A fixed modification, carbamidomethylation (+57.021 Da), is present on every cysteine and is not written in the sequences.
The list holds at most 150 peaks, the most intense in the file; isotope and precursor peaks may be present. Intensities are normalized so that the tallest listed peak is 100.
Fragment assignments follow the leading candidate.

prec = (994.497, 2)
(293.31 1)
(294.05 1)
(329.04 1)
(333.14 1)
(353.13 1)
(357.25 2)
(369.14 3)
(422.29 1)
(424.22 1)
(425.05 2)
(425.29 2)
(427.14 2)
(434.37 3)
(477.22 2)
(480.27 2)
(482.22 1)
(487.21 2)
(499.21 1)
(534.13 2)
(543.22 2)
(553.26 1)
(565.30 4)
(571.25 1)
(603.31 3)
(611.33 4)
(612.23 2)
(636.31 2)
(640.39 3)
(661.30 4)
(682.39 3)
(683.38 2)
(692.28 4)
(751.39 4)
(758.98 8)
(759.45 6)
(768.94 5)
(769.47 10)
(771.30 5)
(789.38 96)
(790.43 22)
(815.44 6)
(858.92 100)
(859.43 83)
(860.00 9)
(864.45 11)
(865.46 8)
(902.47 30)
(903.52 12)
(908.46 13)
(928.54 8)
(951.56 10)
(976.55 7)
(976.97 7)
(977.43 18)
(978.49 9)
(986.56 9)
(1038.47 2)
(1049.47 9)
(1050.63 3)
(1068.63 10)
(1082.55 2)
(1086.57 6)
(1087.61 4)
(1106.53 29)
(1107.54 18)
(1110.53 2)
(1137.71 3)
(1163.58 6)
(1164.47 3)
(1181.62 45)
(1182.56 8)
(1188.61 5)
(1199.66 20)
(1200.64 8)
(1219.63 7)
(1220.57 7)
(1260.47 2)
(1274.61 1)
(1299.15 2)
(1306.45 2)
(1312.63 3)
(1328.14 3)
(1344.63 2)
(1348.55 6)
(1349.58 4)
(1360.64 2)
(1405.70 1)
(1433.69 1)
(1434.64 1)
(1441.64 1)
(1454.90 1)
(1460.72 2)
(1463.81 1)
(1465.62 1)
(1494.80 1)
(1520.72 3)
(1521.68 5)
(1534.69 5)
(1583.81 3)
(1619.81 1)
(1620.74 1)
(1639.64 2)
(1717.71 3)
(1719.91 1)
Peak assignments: y4 = 534.13 | y6 = 692.28 | y7 = 789.38 | y8 = 902.47 | y9 = 1049.47 | y10 = 1106.53 | y11 = 1219.63 | y14 = 1520.72 | y16 2+ = 858.92 | y17 2+ = 908.46 | b4 = 369.14 | b7 = 640.39 | b8 = 769.47 | b11 = 1086.57 | b12 = 1199.66 | b16 = 1583.81 | y7-H2O = 771.30 | b8-H2O = 751.39 | b9-H2O = 864.45 | b11-H2O = 1068.63 | b12-H2O = 1181.62 | y7 13C = 790.43 | y8 13C = 903.52 | y9 13C = 1050.63 | b11 13C = 1087.61 | y10 13C = 1107.54 | b12-H2O 13C = 1182.56 | b12 13C = 1200.64
Proposed sequence: ATVPVGDEIGFLPGTEEEK (confident, 99%)
PTMs: none
Molecular formula: C88H138N20O32
Calculated mass: 1986.9786 Da
Share of listed intensity explained: 60%
Observed mass: 1986.979 Da
Stretches of unproven order: A1-T2, G6-D7, G14-T15, E17-K19

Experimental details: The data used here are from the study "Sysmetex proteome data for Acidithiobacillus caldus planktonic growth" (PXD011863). Sample species: Acidithiobacillus caldus. The sample: material: planktonic cells. Protein cleavage by trypsin. Mass spectrometer: LTQ Orbitrap Elite. Fragments were measured at unit resolution, so match them within 0.5 m/z.